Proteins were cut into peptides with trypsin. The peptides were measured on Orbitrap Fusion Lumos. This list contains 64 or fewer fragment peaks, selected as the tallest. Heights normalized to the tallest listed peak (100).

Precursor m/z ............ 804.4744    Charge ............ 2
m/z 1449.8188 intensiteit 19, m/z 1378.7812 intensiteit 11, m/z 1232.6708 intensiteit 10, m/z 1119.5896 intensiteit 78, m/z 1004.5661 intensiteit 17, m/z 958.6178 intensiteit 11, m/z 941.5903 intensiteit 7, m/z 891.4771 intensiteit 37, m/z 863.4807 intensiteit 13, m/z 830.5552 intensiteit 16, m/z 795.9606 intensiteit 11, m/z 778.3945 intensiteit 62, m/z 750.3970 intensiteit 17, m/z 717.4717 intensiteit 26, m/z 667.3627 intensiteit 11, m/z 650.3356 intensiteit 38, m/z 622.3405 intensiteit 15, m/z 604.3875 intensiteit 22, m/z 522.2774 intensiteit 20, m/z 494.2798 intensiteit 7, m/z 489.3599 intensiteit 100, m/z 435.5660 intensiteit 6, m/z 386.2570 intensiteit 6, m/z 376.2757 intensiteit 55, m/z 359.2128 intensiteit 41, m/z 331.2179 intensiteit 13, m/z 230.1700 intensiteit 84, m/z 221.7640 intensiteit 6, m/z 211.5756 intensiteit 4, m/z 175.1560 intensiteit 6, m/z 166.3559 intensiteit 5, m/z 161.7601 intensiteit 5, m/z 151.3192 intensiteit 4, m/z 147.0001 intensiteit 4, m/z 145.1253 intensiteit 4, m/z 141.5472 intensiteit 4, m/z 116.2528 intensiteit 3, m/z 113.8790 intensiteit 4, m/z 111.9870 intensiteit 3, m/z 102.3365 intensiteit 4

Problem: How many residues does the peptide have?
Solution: 9 amino acid residues.

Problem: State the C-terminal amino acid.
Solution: It is lysine (K).

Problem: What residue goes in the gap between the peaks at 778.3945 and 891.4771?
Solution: The peaks are 113.0826 apart, matching leucine or isoleucine (L/I) with residue mass 113.0841.

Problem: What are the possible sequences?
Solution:
1) (tmt)-YEQQIVELK(tmt) (0.95)

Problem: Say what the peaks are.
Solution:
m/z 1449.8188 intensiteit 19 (unknown), m/z 1378.7812 intensiteit 11 (unknown), m/z 1232.6708 intensiteit 10 (b8), m/z 1119.5896 intensiteit 78 (b7), m/z 1004.5661 intensiteit 17 (unknown), m/z 958.6178 intensiteit 11 (y6), m/z 941.5903 intensiteit 7 (y6-NH3), m/z 891.4771 intensiteit 37 (b5), m/z 863.4807 intensiteit 13 (a5), m/z 830.5552 intensiteit 16 (y5), m/z 795.9606 intensiteit 11 (precursor-NH3²⁺), m/z 778.3945 intensiteit 62 (b4), m/z 750.3970 intensiteit 17 (a4), m/z 717.4717 intensiteit 26 (y4), m/z 667.3627 intensiteit 11 (unknown), m/z 650.3356 intensiteit 38 (b3), m/z 622.3405 intensiteit 15 (a3), m/z 604.3875 intensiteit 22 (unknown), m/z 522.2774 intensiteit 20 (b2), m/z 494.2798 intensiteit 7 (a2), m/z 489.3599 intensiteit 100 (y2), m/z 435.5660 intensiteit 6 (unknown), m/z 386.2570 intensiteit 6 (unknown), m/z 376.2757 intensiteit 55 (y1), m/z 359.2128 intensiteit 41 (unknown), m/z 331.2179 intensiteit 13 (unknown), m/z 230.1700 intensiteit 84 (whole tag), m/z 221.7640 intensiteit 6 (unknown), m/z 211.5756 intensiteit 4 (unknown), m/z 175.1560 intensiteit 6 (unknown), m/z 166.3559 intensiteit 5 (unknown), m/z 161.7601 intensiteit 5 (unknown), m/z 151.3192 intensiteit 4 (unknown), m/z 147.0001 intensiteit 4 (unknown), m/z 145.1253 intensiteit 4 (unknown), m/z 141.5472 intensiteit 4 (unknown), m/z 116.2528 intensiteit 3 (unknown), m/z 113.8790 intensiteit 4 (unknown), m/z 111.9870 intensiteit 3 (unknown), m/z 102.3365 intensiteit 4 (unknown)